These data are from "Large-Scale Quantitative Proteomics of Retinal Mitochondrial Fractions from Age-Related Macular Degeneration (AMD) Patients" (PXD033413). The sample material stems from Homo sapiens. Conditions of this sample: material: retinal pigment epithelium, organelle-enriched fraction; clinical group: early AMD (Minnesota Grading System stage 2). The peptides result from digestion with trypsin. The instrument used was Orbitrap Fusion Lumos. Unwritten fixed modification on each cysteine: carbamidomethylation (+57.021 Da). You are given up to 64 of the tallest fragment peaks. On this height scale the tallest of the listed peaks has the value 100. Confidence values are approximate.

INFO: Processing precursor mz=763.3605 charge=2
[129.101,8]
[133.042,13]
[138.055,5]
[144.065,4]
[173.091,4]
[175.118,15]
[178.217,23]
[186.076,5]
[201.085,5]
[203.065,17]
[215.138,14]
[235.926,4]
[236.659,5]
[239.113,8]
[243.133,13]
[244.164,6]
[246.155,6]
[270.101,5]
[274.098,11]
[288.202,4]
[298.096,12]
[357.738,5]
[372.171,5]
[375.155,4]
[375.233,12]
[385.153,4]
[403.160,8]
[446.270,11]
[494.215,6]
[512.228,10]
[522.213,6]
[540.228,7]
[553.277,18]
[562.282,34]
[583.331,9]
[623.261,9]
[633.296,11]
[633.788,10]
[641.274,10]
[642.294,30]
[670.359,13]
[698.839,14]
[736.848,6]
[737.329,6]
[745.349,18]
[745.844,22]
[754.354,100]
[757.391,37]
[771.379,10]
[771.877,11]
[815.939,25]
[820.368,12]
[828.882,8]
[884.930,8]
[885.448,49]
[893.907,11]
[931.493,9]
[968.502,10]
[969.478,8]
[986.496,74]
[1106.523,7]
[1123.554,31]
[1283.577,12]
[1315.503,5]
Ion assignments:
ion	m/z
C(cam) immonium	133.042
y1	175.118
a2	215.138
int(HT)	239.113
b2	243.133
int(CH-CO)	270.101
y2	288.202
int(CH)	298.096
y3	375.233
b3-H2O	385.153
b3	403.160
y4	446.270
int(LCHT)	512.228
b4-H2O	522.213
y10-H2O++	553.277
y10++	562.282
y5	583.331
b5-H2O	623.261
y11-H2O++	633.296
y11-NH3++	633.788
b5	641.274
y11++	642.294
y6	670.359
y12++	698.839
parent-H2O++	754.354
y7	757.391
y8	885.448
y9-NH3	969.478
y9	986.496
y10-NH3	1106.523
y10	1123.554
y11	1283.577
Peptide matches:
1) ELCHTQSSHASLR: 0.99
Modified residues: only the fixed ones; Elemental formula: C61H100N22O22S; Share of listed intensity explained: 68%; Bonds covered: 12 of 12; Protein: Ribosome-binding protein 1 (RRBP1, Q9P2E9); Protein positions: 890-902; Organism: Homo sapiens